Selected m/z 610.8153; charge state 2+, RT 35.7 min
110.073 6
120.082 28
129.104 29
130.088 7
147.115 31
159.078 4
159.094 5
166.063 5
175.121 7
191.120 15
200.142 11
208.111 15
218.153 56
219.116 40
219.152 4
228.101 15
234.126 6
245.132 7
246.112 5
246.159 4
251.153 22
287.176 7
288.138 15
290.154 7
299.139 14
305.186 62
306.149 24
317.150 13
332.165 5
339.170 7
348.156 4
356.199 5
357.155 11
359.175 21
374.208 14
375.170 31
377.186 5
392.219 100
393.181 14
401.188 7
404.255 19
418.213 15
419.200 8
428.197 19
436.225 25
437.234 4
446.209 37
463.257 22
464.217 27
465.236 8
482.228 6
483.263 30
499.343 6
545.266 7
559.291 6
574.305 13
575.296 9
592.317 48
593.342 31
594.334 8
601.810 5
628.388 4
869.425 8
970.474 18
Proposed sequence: LHTFYPSEAR
Probability correct: 90%
Mods: none
Elemental formula: C56H81N15O16
Calculated monoisotopic mass: 1219.5986 Da
Mass error: +14.3 ppm
Matched intensity: 10%
Bond coverage: 5 of 9
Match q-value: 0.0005
Precursor neutral mass: 1219.616 Da
What each peak is: Imm-H = 110.073, Imm-F = 120.082, y1 = 175.121, y2 = 246.159, b2 = 251.153, y9-H2O^2 = 545.266, y5 = 559.291, prec-H2O^2 = 601.810, y7 = 869.425, y8 = 970.474

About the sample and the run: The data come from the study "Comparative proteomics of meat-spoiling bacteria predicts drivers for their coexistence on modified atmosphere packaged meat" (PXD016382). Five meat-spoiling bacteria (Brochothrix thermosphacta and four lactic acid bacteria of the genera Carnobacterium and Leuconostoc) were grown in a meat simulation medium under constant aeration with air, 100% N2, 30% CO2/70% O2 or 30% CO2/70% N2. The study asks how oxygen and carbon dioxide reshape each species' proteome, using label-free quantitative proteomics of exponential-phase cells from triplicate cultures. Experimental condition: material: bacterial cells; medium: meat simulation medium; time: exponential growth phase. Digested with trypsin. Instrument: Q Exactive HF-X, HCD.